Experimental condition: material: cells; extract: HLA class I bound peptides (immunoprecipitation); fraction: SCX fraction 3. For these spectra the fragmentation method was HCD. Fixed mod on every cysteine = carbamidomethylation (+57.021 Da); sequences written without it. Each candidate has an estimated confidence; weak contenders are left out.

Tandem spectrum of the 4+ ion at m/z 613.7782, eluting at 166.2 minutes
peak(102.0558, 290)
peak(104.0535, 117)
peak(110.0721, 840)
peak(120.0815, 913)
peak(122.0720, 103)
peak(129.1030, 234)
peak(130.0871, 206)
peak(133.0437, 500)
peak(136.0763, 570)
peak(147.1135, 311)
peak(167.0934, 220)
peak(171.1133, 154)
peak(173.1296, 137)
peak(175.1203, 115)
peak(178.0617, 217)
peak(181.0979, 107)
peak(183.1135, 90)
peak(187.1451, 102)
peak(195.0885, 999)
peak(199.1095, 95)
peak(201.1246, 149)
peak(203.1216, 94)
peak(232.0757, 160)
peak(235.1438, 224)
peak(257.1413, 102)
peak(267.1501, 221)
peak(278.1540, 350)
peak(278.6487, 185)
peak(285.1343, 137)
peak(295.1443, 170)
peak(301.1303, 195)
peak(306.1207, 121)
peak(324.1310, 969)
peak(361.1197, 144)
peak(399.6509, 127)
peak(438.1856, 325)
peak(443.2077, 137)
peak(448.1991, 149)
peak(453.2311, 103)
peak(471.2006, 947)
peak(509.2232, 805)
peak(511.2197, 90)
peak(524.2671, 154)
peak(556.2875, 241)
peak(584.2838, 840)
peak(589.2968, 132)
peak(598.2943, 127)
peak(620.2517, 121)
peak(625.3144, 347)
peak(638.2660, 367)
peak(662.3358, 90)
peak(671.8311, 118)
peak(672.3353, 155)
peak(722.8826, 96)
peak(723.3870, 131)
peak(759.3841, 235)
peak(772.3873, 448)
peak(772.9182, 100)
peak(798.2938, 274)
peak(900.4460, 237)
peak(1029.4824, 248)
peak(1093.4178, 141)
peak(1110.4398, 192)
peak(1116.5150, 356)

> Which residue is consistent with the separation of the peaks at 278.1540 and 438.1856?
A difference of 160.0316 is observed; it matches cysteine (C) with carbamidomethylation, residue mass 160.0306.

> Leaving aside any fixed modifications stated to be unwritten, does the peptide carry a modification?
Nope.

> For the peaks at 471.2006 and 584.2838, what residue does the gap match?
Observed 113.0832, residue mass 113.0841, matched to leucine or isoleucine (L/I).

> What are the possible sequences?
  GHEFIPTLYHFPTNCEACMK (0.99)

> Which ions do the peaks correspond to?
195.0885 b2, 324.1310 b3, 471.2006 b4, 120.0815 Imm-F, 584.2838 b5, 110.0721 Imm-H, 509.2232 y4, 136.0763 Imm-Y, 133.0437 Imm-C(cam), 638.2660 y5, 278.1540 y2, 438.1856 y3, 147.1135 y1, 102.0558 Imm-E, 798.2938 y6, 556.2875 a5, 759.3841 int(PTLYHF), 129.1030 y1-18, 167.0934 a2, 130.0871 y1-17, 301.1303 int(YH), 1110.4398 y9, 232.0757 int(AC), 672.3353 b11^2 M+1, 171.1133 int(PT-28), 448.1991 int(YHF), 361.1197 int(CEA), 1093.4178 y9-17, 443.2077 a4, 285.1343 int(HF), 589.2968 b10-18^2, 399.6509 y6^2, 598.2943 b10^2, 620.2517 y5-18, 306.1207 b3-18, 671.8311 b11^2, 104.0535 Imm-M, 181.0979 int(PT-18), 257.1413 int(HF-28), 199.1095 int(PT)

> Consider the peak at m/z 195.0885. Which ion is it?
At m/z 195.0885 the ion is b2, which denotes the first 2 residues (GH), charge 1+.

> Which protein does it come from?
Rho-associated protein kinase 2 (ROCK2, O75116), residues 1260 to 1279.

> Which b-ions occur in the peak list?
b2, b3, b4, b5, b10 and b11.

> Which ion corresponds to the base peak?
The identity of the m/z 195.0885 peak is b2: the first 2 residues (GH), charge 1+.